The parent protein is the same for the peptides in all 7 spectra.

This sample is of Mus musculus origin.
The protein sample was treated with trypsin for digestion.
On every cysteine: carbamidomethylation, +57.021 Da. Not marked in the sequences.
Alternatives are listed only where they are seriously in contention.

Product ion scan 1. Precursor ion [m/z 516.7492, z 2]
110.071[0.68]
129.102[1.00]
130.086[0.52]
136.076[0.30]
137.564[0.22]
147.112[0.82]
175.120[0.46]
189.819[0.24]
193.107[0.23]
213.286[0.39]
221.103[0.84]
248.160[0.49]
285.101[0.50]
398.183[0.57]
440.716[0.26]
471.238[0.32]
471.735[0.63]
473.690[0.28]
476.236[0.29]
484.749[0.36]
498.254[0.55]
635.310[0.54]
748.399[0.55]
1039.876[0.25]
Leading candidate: M(ox)HIHSYTK
Est. probability: 0.99
Annotated peaks:
imm H 110.071
y1-H2O 129.102
y1-NH3 130.086
imm Y 136.076
y1 147.112
b2-CH4SO 221.103
y2 248.160
b2 285.101
b3 398.183
prec-CH4SO++ 484.749
y4 498.254
y5 635.310
y6 748.399

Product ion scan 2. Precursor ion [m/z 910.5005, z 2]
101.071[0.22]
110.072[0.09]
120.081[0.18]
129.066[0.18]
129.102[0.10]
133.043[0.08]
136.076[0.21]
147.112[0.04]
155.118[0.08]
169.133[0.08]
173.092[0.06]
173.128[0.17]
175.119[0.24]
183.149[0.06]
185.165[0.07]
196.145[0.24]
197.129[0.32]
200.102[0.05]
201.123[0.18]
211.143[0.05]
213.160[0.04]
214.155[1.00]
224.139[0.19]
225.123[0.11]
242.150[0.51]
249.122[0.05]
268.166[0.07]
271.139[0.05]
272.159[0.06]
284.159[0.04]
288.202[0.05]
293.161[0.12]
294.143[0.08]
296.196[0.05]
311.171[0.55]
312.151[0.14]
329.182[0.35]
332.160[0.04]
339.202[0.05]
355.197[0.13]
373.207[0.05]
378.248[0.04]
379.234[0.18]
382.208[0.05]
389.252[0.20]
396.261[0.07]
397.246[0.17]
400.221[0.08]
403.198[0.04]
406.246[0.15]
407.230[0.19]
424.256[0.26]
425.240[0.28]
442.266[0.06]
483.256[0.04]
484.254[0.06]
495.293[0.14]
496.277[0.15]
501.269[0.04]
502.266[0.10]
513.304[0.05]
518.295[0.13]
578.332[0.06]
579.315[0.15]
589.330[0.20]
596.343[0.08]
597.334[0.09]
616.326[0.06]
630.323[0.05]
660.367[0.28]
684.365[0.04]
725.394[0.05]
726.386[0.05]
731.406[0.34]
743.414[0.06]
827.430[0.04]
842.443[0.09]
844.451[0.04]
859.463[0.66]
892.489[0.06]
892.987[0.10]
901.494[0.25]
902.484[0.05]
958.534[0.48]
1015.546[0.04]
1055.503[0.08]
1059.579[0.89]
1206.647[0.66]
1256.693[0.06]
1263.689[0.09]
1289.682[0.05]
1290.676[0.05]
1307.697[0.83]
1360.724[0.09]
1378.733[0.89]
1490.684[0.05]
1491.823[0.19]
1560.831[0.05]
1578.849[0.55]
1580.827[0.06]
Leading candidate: QISIATFTVQAAAETLR
Est. probability: 0.99
Annotated peaks:
a1 101.071
imm F 120.081
AT internal 173.092
IS-CO internal 173.128
y1 175.119
QA internal 200.102
IS internal 201.123
a2 214.155
b2-H2O 224.139
b2-NH3 225.123
b2 242.150
TF internal 249.122
QAA internal 271.139
SIA internal 272.159
y2 288.202
b3-H2O 311.171
b3 329.182
SIAT internal 373.207
y3 389.252
TVQA internal 400.221
b4-H2O 424.256
b4-NH3 425.240
b4 442.266
b5-H2O 495.293
b5-NH3 496.277
y4-NH3 501.269
b5 513.304
y4 518.295
y5 589.330
b6-H2O 596.343
y6 660.367
y7 731.406
b7-H2O 743.414
y8-NH3 842.443
b8-H2O 844.451
y8 859.463
prec-H2O++ 901.494
y9 958.534
y10 1059.579
y11 1206.647
y12-H2O 1289.682
y12-NH3 1290.676
y12 1307.697
y13-H2O 1360.724
y13 1378.733
y14 1491.823
y15-H2O 1560.831
y15 1578.849

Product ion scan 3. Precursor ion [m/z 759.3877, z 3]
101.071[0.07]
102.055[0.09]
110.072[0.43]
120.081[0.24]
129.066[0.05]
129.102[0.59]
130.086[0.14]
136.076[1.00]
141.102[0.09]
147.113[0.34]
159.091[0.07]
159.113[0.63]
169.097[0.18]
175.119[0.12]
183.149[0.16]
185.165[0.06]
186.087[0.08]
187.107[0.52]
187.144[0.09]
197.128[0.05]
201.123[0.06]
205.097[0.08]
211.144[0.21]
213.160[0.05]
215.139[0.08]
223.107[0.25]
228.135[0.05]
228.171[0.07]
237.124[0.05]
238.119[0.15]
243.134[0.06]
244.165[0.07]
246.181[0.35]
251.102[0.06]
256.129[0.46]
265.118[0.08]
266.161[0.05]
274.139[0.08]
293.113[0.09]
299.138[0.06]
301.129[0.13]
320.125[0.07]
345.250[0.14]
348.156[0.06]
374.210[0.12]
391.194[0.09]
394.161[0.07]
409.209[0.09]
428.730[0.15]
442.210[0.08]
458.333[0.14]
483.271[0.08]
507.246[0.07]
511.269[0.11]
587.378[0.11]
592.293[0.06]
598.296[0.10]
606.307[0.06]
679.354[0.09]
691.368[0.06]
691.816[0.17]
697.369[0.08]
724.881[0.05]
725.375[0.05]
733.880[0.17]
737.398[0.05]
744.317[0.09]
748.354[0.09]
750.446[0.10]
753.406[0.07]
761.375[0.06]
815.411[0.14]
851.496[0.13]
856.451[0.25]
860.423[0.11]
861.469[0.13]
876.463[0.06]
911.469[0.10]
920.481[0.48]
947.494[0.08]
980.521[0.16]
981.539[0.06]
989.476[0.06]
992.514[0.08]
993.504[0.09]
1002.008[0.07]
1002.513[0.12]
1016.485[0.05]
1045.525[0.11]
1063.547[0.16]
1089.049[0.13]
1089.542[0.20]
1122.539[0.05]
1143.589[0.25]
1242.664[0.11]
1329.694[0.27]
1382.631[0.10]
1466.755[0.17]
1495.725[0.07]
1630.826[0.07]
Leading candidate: VSSYPLYHSVYETYELVVK
Est. probability: 0.99
Annotated peaks:
imm E 102.055
imm H 110.072
y1-H2O 129.102
y1-NH3 130.086
imm Y 136.076
y1 147.113
a2 159.113
b2-H2O 169.097
PL-CO internal 183.149
LV-CO internal 185.165
b2 187.107
PL internal 211.144
LV internal 213.160
EL-CO internal 215.139
SY-CO internal 223.107
y2-H2O 228.171
TY-CO internal 237.124
EL internal 243.134
y2 246.181
SY internal 251.102
b3-H2O 256.129
TY internal 265.118
b3 274.139
YE internal 293.113
YH internal 301.129
y3 345.250
SYP internal 348.156
YPL internal 374.210
YET internal 394.161
y4 458.333
TYEL internal 507.246
PLYH internal 511.269
y5 587.378
PLYHS internal 598.296
PLYHSV internal 697.369
y12-H2O++ 724.881
y12-NH3++ 725.375
y12++ 733.880
y6 750.446
y13++ 815.411
y7 851.496
y15-H2O++ 911.469
y15++ 920.481
y8 980.521
y16-NH3++ 993.504
y16++ 1002.008
y16++ iso1 1002.513
b9-H2O 1016.485
y17++ 1045.525
y18++ 1089.049
y18++ iso1 1089.542
y9 1143.589
y10 1242.664
y11 1329.694
y12 1466.755

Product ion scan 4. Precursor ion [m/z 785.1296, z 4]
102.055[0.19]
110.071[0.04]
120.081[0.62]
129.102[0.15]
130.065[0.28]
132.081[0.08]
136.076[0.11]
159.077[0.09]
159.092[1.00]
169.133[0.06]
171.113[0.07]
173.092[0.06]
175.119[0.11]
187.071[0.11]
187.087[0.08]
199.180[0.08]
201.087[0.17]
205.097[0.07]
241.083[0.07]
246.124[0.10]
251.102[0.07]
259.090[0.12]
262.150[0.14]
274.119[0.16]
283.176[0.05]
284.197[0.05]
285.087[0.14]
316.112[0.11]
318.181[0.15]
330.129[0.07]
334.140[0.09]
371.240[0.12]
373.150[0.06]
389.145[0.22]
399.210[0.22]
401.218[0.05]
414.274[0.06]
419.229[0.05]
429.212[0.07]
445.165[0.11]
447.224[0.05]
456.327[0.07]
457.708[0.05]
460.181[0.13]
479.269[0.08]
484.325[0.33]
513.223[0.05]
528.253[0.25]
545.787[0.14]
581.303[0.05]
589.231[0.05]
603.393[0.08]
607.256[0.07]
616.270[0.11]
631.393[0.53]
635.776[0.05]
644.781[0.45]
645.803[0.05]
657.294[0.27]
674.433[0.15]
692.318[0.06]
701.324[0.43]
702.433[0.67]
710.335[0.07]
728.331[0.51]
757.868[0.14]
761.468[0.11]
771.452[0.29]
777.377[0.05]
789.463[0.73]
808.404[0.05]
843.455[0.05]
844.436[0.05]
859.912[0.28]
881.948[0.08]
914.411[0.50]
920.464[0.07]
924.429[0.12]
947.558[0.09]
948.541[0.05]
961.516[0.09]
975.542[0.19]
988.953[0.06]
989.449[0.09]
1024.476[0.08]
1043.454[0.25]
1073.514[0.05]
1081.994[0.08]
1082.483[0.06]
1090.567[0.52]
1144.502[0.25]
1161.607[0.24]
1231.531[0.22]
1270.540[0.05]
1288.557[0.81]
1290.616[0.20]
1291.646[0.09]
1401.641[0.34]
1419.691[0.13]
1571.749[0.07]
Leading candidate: RTILFASWDAEEFGLLGSTEWAEEHSR
Est. probability: 0.99
Annotated peaks:
imm E 102.055
imm H 110.071
imm F 120.081
AS internal 159.077
imm W 159.092
GL internal 171.113
AE-CO internal 173.092
y1 175.119
DA internal 187.071
AE internal 201.087
FG internal 205.097
SW-CO internal 246.124
y2 262.150
SW internal 274.119
GLL internal 284.197
DAE internal 316.112
FGL internal 318.181
AEE internal 330.129
EFG internal 334.140
b3 371.240
WDA internal 373.150
SWD internal 389.145
y3 399.210
LFAS internal 419.229
EFGL internal 447.224
a4 456.327
y7++ 457.708
ASWD internal 460.181
b8-H2O++ 479.269
b4 484.325
y8-H2O++ 513.223
y4 528.253
b9++ 545.787
b10++ 581.303
y10++ 616.270
b5 631.393
y11-H2O++ 635.776
y11++ 644.781
y5 657.294
a6 674.433
y12-H2O++ 692.318
y12++ 701.324
b6 702.433
y6 728.331
y13++ 757.868
a7 761.468
b7-H2O 771.452
y14-H2O++ 777.377
b7 789.463
y15++ 859.912
y7 914.411
y16++ 924.429
b8 975.542
y17++ 988.953
y17++ iso1 989.449
y18++ 1024.476
y8 1043.454
y19++ 1081.994
b9 1090.567
y9 1144.502
b10 1161.607
y10 1231.531
y11-H2O 1270.540
y11 1288.557
y12 1401.641
b12 1419.691
y14 1571.749

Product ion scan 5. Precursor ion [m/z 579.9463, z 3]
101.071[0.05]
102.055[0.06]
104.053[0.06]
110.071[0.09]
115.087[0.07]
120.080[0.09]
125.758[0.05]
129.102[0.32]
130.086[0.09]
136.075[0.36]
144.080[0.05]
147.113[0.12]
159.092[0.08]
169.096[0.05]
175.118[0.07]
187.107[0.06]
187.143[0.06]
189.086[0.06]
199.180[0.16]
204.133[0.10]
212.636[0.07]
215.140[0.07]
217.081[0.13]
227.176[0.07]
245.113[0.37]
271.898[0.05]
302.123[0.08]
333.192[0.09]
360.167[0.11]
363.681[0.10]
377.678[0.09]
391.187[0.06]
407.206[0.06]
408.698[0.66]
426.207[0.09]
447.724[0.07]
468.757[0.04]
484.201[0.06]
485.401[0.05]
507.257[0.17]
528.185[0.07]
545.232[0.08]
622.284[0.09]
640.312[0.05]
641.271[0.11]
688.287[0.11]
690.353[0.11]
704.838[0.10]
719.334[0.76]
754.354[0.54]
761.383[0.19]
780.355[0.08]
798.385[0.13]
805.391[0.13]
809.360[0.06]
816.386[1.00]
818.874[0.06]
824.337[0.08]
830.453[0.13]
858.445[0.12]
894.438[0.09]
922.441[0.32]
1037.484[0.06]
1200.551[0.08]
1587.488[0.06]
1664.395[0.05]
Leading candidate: LLEHM(ox)GGPAPPDSSWK
Est. probability: 0.99
Annotated peaks:
imm E 102.055
imm M 104.053
imm H 110.071
y1-H2O 129.102
y1-NH3 130.086
y1 147.113
imm W 159.092
PA internal 169.096
a2 199.180
b2 227.176
y2 333.192
y6++ 360.167
b7++ 377.678
y7++ 408.698
b8++ 426.207
PPDSS internal 484.201
y4 507.257
y5 622.284
b5 640.312
b7-CH4SO 690.353
y6 719.334
b7 754.354
y7-H2O 798.385
y7 816.386
b9-CH4SO 858.445
b9 922.441

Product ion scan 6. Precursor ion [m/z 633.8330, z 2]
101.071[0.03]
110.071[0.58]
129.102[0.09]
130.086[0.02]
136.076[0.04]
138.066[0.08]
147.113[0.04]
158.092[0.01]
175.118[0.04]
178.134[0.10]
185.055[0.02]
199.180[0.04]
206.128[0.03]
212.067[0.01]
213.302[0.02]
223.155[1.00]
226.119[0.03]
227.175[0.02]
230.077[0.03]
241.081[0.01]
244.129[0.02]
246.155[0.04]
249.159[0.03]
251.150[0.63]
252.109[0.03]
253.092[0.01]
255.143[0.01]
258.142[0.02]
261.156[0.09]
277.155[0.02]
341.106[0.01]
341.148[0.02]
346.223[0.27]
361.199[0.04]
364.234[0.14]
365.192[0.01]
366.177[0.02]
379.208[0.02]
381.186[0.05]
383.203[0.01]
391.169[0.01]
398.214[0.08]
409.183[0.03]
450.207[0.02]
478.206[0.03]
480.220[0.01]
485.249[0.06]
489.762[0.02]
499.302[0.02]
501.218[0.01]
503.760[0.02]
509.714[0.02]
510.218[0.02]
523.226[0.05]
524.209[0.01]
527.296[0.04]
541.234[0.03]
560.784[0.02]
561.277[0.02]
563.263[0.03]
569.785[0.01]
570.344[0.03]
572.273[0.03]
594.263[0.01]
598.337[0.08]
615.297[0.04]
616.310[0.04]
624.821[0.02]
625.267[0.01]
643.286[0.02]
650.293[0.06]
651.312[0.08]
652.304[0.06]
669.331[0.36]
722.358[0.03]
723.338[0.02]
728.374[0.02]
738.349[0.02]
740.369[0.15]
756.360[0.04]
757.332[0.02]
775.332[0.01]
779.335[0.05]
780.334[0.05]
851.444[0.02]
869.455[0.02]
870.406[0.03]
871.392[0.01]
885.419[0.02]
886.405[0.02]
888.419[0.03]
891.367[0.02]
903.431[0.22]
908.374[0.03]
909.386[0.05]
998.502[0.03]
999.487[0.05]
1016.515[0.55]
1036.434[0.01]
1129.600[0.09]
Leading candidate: HIIYAPSSHNK
Est. probability: 0.99
Annotated peaks:
imm H 110.071
y1-H2O 129.102
y1-NH3 130.086
imm Y 136.076
y1 147.113
II-CO internal 199.180
a2 223.155
II internal 227.175
y2-NH3 244.129
IY-CO internal 249.159
b2 251.150
HN internal 252.109
y2 261.156
IY internal 277.155
b3-H2O 346.223
b3 364.234
y3-NH3 381.186
y3 398.214
PSSH internal 409.183
y4 485.249
a4 499.302
b9++ 503.760
PSSHN internal 523.226
b4 527.296
b10++ 560.784
y5 572.273
b5 598.337
y6-NH3 652.304
y6 669.331
y7-H2O 722.358
y7-NH3 723.338
y7 740.369
b8-H2O 851.444
b8 869.455
y8-H2O 885.419
y8-NH3 886.405
y8 903.431
y9-H2O 998.502
y9-NH3 999.487
y9 1016.515
y10 1129.600
Looks chimeric with: DNQEESGMEAR/2 at m/z 633.26, with y1 175.118, b2 230.077, y2 246.155, y5 563.263, y6 650.293, y7 779.335, y8 908.374, y9 1036.434

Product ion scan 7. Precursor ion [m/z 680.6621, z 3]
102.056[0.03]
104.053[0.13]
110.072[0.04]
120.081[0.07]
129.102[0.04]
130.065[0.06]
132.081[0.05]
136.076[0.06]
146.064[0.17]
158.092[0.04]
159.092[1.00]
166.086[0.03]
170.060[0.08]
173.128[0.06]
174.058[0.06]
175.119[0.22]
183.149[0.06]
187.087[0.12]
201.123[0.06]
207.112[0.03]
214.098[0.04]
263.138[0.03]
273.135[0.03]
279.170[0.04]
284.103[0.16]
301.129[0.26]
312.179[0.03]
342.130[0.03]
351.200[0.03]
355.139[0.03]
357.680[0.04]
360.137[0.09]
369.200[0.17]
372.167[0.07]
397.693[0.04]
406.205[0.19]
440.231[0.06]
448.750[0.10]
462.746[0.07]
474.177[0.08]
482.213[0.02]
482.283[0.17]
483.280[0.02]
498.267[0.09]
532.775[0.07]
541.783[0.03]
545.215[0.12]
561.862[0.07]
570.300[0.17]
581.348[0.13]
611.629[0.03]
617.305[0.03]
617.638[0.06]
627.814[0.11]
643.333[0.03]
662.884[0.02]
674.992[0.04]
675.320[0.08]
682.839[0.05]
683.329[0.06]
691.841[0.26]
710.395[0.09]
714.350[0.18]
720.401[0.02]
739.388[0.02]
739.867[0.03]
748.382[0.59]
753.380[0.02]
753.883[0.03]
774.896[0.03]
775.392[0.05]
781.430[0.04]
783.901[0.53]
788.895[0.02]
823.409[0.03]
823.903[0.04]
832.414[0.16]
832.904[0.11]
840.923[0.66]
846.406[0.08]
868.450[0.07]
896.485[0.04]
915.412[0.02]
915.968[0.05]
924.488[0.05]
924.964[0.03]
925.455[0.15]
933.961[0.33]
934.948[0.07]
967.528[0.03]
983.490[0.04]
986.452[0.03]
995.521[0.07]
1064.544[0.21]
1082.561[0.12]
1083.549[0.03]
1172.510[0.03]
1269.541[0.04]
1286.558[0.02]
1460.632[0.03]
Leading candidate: (ac)-MWNALQDRDSAEVLGHR
Est. probability: 0.99
Annotated peaks:
imm E 102.056
imm M 104.053
imm H 110.072
a1 146.064
y1-NH3 158.092
imm W 159.092
b1 174.058
y1 175.119
WN-CO internal 273.135
WN internal 301.129
y2 312.179
b2-H2O 342.130
b2 360.137
y3 369.200
WNA internal 372.167
b3 474.177
y4 482.283
b4 545.215
y10++ 570.300
y5 581.348
y11++ 627.814
prec-NH3+++ 674.992
y12-H2O++ 682.839
y12-NH3++ 683.329
y12++ 691.841
y6 710.395
y13-H2O++ 739.388
y13-NH3++ 739.867
y13++ 748.382
y14-H2O++ 774.896
y14-NH3++ 775.392
y7 781.430
y14++ 783.901
y15-NH3++ 832.414
y15++ 840.923
y16-H2O++ 924.964
y16-NH3++ 925.455
y16++ 933.961
y9 983.490
b9 1172.510

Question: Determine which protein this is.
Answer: Glutamate carboxypeptidase 2 (Folh1, O35409).

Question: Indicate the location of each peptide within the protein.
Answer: MWNALQDRDSAEVLGHR (1-17), LLEHMGGPAPPDSSWK (307-322), MHIHSYTK (346-353), RTILFASWDAEEFGLLGSTEWAEEHSR (416-442), VSSYPLYHSVYETYELVVK (548-566), HIIYAPSSHNK (691-701), QISIATFTVQAAAETLR (733-749).

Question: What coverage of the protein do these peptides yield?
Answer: 115 of 752 residues (15%).